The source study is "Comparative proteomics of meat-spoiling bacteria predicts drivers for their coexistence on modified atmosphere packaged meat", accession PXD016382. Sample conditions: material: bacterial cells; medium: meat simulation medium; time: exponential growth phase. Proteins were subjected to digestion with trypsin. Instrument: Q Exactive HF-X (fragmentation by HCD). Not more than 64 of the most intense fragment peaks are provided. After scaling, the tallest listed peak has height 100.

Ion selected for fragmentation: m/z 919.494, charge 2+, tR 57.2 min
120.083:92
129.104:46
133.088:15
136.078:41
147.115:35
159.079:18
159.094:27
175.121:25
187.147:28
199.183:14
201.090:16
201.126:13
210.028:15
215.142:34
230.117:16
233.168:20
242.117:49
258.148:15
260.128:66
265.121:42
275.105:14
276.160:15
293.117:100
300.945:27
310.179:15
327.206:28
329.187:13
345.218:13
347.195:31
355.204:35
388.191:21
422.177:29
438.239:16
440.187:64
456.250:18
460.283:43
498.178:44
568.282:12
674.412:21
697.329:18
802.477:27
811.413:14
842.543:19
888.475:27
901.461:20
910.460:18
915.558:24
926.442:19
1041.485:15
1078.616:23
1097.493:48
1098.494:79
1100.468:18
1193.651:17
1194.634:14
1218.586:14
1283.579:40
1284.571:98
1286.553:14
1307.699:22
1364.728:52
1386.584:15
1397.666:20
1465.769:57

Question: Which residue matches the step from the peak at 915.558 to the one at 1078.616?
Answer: Observed 163.058, residue mass 163.063, matched to tyrosine (Y).

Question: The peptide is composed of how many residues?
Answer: It contains 17 residues.

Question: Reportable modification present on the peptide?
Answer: No, there is none to report.

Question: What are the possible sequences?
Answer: TGTITGNDYLQTILAEK
Confidence: 0.99
Could also be: none

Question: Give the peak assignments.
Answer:
260.128 b3
1465.769 y13
1364.728 y12
242.117 b3-H2O
129.104 y1-H2O
460.283 y4
136.078 imm Y
355.204 b4-H2O
147.115 y1
347.195 y3
802.477 y7
915.558 y8
1078.616 y9
1307.699 y11
674.412 y6
456.250 b5-H2O
159.079 b2
1193.651 y10
276.160 y2
258.148 y2-H2O
329.187 y3-H2O

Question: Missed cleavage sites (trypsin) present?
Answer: The peptide contains none.

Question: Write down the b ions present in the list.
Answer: b2 and b3.

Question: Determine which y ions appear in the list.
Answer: y1, y2, y3, y4, y6, y7, y8, y9, y10, y11, y12 and y13.